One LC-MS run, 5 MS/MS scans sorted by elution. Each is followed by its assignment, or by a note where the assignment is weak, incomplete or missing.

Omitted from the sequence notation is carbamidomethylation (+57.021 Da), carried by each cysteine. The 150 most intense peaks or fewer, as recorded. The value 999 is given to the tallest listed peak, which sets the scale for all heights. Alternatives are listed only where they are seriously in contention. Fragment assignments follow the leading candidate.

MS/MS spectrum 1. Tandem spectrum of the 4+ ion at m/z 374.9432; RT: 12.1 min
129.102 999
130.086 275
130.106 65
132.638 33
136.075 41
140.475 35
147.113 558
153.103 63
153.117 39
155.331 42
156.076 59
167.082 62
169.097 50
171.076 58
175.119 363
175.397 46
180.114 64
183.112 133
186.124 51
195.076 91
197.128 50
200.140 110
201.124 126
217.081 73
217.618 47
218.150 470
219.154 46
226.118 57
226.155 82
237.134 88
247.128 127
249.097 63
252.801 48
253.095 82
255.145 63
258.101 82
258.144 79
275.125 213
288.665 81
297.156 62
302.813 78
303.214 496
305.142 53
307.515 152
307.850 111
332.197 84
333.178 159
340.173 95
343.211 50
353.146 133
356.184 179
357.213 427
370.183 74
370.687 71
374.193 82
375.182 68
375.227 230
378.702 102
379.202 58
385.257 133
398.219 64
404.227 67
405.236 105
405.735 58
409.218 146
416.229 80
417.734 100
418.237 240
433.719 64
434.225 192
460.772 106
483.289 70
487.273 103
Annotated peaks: 147.113 y1 +K | 218.150 y2 +A | 333.178 y3 +D | 434.225 y4 +T | 217.618 y4(2+) | 186.124 b2 +KG | 129.102 y1-18 | 130.086 y1-17 | 200.140 y2-18 | 201.124 y2-17 | 169.097 b2-17 | 255.145 b3-98 | 130.106 y1-18+i | 219.154 y2+i
Leading candidate: KGS[Phospho]DKRPTLTDAK (prob. 0.65); or KGSDKRPT[Phospho]LTDAK (prob. 0.30)

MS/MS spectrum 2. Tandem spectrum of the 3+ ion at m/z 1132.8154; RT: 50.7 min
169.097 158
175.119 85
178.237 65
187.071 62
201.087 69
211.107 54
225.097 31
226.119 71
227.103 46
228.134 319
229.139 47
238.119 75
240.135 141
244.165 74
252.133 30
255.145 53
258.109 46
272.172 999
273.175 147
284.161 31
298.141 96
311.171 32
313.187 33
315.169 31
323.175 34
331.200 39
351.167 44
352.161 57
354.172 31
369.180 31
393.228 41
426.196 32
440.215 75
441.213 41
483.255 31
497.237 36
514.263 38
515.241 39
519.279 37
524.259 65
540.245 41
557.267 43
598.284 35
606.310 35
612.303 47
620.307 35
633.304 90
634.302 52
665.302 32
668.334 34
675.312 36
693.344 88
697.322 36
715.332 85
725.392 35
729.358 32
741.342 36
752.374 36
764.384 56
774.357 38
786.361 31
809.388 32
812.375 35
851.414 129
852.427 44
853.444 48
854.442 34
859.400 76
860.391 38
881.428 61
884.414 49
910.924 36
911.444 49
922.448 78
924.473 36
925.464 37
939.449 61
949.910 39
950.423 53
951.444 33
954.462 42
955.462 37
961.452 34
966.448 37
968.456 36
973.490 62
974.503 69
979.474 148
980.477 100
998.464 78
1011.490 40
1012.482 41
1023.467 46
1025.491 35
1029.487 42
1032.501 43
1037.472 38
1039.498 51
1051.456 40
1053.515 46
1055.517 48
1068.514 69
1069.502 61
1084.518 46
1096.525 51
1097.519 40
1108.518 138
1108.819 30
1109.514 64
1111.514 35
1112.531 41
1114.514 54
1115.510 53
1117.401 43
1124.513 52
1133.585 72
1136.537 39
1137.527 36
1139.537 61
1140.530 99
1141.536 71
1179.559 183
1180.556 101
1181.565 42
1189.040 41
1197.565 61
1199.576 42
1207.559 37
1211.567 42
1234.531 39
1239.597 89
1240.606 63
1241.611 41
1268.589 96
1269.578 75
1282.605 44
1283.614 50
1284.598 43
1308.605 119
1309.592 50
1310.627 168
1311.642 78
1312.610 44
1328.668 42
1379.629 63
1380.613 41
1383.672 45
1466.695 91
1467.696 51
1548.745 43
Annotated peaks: 175.119 y1 +R | 272.172 y2 +P | 524.259 y4 +HD | 752.374 y6 +EV | 441.213 y7(2+) +E | 228.134 b2 +VQ | 255.145 y2-17 | 211.107 b2-17 | 284.161 int(PVS) | 352.161 int(VHD) | 229.139 b2+i | 273.175 y2+i
Leading candidate: VQIPVS[Phospho]HPDPEPVSDNEDDSYDEEVHDPR (prob. 0.20); or VQIPVSHPDPEPVS[Phospho]DNEDDSYDEEVHDPR (prob. 0.15); or VQIPVSHPDPEPVSDNEDDSY[Phospho]DEEVHDPR (prob. 0.10); or VQIPVSHPDPEPVSDNEDDS[Phospho]YDEEVHDPR (prob. 0.10)

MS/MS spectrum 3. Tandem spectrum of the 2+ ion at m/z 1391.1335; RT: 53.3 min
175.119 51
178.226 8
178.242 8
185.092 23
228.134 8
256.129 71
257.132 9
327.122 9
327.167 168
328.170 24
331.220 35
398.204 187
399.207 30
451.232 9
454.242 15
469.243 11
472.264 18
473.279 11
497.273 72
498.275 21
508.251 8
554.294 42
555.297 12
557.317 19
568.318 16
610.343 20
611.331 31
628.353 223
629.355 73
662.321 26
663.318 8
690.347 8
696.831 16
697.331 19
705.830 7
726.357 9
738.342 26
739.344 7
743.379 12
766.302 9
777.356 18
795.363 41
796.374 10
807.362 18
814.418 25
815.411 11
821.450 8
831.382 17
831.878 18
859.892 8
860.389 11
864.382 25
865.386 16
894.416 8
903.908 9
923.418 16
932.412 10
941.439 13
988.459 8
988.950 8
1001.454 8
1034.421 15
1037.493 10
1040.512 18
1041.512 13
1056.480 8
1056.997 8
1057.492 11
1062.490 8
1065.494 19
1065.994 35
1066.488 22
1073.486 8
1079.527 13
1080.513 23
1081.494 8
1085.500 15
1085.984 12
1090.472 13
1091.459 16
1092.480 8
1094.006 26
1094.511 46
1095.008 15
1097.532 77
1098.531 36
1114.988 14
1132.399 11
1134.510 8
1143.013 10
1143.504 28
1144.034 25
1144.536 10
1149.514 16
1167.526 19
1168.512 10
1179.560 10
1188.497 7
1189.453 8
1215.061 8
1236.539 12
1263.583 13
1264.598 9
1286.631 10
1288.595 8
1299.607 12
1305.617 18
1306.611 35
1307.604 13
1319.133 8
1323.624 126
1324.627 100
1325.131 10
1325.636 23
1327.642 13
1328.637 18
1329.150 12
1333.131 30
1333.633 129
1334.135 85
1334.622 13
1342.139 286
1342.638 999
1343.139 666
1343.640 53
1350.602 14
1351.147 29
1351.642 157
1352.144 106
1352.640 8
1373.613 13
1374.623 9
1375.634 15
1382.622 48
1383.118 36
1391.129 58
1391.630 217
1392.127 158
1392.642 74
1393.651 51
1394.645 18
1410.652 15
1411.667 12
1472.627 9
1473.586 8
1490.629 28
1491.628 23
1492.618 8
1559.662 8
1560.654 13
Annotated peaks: 175.119 y1 +R | 331.220 y2 +R | 557.317 y4 +PE | 628.353 y5 +A | 743.379 y6 +D | 814.418 y7 +A | 1040.512 y9 +PE | 1097.532 y10 +G | 1323.624 y12 +PE | 1490.629 y13 +S[Phospho] | 185.092 b2 +[Acetyl]-AA | 256.129 b3 +A | 327.167 b4 +A | 398.204 b5 +A | 497.273 b6 +V | 554.294 b7 +G | 821.450 b10 +PGL | 610.343 y5-18 | 611.331 y5-17 | 726.357 y6-17 | 1079.527 y10-18 | 1080.513 y10-17 | 1305.617 y12-18 | 1306.611 y12-17 | 1472.627 y13-18 | 831.382 y16-98(2+) | 859.892 y17-98(2+) | 988.459 y20-98(2+) | 1065.494 y22-98(2+) | 1094.006 y23-98(2+) | 228.134 a3 | 1342.139 prec-98(2+) | 1382.622 prec-17(2+) | 1391.129 prec(2+) | 454.242 int(APER) | 469.243 int(PGLGSG) | 257.132 b3+i | 328.170 b4+i | 399.207 b5+i | 498.275 b6+i | 555.297 b7+i | 629.355 y5+i | 831.878 y16-98(2+)+i | 860.389 y17-98(2+)+i | 1041.512 y9+i | 1065.994 y22-98(2+)+i | 1066.488 y22-98(2+)+2i | 1094.511 y23-98(2+)+i | 1095.008 y23-98(2+)+2i | 1098.531 y10+i | 1307.604 y12-17+i | 1324.627 y12+i | 1325.636 y12+2i | 1383.118 prec-17(2+)+i | 1491.628 y13+i
Leading candidate: [Acetyl]-AAAAAVGPGLGSGPGDS[Phospho]PEGPEADAPERR (prob. 0.99)

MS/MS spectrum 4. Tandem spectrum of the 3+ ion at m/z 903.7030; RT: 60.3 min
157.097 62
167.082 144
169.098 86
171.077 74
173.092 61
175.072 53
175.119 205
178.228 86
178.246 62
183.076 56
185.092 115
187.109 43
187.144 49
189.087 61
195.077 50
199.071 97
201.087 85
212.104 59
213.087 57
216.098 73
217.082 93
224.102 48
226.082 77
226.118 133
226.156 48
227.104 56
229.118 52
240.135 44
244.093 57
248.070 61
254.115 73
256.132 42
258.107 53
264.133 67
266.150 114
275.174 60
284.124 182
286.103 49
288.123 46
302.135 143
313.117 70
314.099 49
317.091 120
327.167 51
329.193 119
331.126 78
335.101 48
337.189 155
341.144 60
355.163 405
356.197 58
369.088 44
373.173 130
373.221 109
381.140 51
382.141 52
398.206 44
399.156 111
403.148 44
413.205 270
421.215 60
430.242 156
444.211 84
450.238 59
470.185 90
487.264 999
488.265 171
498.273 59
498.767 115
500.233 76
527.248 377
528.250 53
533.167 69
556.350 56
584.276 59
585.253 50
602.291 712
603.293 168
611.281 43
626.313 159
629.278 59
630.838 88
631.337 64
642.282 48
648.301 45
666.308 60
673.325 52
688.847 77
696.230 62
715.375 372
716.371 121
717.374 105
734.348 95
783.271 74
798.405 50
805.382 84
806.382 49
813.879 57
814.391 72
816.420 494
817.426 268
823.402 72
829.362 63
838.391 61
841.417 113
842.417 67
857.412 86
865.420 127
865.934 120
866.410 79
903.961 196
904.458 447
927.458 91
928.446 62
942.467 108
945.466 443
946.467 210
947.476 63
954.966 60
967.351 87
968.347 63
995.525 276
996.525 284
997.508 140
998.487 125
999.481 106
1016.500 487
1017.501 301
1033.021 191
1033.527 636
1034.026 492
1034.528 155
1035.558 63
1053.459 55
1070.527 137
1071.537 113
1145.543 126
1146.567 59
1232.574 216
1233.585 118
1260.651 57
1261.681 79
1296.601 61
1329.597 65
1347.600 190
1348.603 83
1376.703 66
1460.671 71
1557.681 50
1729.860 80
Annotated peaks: 175.119 y1 +R | 373.221 y3 +PT | 430.242 y4 +G | 487.264 y5 +G | 602.291 y6 +D | 715.375 y7 +L | 816.420 y8 +T | 945.466 y9 +E | 1016.500 y10 +A | 1145.543 y11 +E | 1232.574 y12 +S | 1347.600 y13 +D | 866.410 y17(2+) | 175.072 b2 +SS | 335.101 b3 +C | 356.197 y3-17 | 584.276 y6-18 | 798.405 y8-18 | 927.458 y9-18 | 928.446 y9-17 | 998.487 y10-18 | 1329.597 y13-18 | 813.879 y16-18(2+) | 317.091 b3-18 | 533.167 b5-18 | 696.230 b6-18 | 783.271 b7-98 | 967.351 b9-98 | 157.097 int(PS-28) | 167.082 int(PS-18) | 173.092 int(EA-28) | 183.076 int(EA-18) | 185.092 int(PS) | 189.087 int(SE-28) | 199.071 int(SE-18) | 201.087 int(EA) | 212.104 int(GGP) | 217.082 int(SE) | 229.118 int(LD) | 248.070 int(SC) | 256.132 int(GPT) | 284.124 int(AET-18) | 302.135 int(AET) | 403.148 int(DSEA) | 413.205 int(PSLD) | 500.233 int(PSLDS) | 629.278 int(PSLDSE) | 488.265 y5+i | 603.293 y6+i | 817.426 y8+i | 946.467 y9+i | 947.476 y9+2i | 968.347 b9-98+i | 999.481 y10-18+i | 1017.501 y10+i | 1233.585 y12+i | 1348.603 y13+i
Leading candidate: SSCSEYS[Phospho]PSPSLDSEAETLDGGPTR (prob. 0.30); or SSCSEYSPSPS[Phospho]LDSEAETLDGGPTR (prob. 0.30); or SSCS[Phospho]EYSPSPSLDSEAETLDGGPTR (prob. 0.15); or SS[Phospho]CSEYSPSPSLDSEAETLDGGPTR (prob. 0.10)

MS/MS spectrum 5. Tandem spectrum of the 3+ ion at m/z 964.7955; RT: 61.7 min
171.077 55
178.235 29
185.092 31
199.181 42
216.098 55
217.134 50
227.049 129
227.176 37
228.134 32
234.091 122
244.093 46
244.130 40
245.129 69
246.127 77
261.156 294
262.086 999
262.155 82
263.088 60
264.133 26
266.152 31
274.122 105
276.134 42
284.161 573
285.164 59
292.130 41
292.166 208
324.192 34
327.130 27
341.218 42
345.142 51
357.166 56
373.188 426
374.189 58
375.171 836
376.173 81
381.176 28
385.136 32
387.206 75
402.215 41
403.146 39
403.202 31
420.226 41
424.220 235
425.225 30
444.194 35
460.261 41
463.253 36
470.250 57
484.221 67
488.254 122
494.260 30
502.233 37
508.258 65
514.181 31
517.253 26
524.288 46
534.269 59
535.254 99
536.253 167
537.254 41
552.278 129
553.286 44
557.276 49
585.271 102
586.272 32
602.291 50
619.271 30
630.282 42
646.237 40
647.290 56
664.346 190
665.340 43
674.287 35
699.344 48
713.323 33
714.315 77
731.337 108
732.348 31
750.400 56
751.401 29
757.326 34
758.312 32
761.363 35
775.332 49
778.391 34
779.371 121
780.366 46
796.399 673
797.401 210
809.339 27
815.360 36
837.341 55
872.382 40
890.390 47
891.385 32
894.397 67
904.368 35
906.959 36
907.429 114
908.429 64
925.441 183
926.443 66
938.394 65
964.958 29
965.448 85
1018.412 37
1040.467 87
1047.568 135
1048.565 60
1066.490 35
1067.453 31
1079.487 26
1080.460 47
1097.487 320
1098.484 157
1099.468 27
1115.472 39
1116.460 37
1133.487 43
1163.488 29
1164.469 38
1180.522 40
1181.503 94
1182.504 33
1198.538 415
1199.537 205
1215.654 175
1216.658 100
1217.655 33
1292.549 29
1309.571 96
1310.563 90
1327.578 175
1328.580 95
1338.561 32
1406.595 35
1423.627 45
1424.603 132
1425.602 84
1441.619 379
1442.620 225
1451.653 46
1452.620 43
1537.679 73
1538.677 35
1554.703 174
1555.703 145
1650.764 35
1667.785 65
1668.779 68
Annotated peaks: 463.253 y4 | 750.400 y7 +SSI | 1047.568 y10 +PSI | 524.288 y10(2+) | 1215.654 y12 +PA | 216.098 b2 +SQ | 345.142 b3 +E | 327.130 b3-18 | 894.397 b8-98 | 1338.561 b12-98 | 1451.653 b13-98 | 751.401 y7+i | 1048.565 y10+i | 1216.658 y12+i | 1217.655 y12+2i
Leading candidate: SQES[Phospho]LTEHPSEMLKPAPSISSISQTK (prob. 0.55); or S[Phospho]QESLTEHPSEMLKPAPSISSISQTK (prob. 0.20); or SQESLT[Phospho]EHPSEMLKPAPSISSISQTK (prob. 0.10)
Probably mixed in: TCLLNETGDEPFQYKN [z=2] - 261.156 y2 | 262.086 b2 | 375.171 b3 | 424.220 y3 | 488.254 b4 | 552.278 y4 | 699.344 y5 | 731.337 b6 | 796.399 y6 | 925.441 y7 | 1040.467 y8 | 1097.487 y9 | 1198.538 y10 | 1327.578 y11 | 1441.619 y12 | 1554.703 y13 | 1667.785 y14

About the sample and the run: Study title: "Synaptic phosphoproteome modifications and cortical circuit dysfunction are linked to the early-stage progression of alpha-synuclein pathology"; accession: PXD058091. Sample from Mus musculus. Sample details: strain: C57; material: sensorimotor cortex homogenate; treatment: monomeric alpha-synuclein (control); time: 3 months post-injection; extract: phosphopeptide enrichment (PolyMAC). The protease here was trypsin. Tandem mass spectra were obtained on Orbitrap Fusion Lumos by means of HCD fragmentation.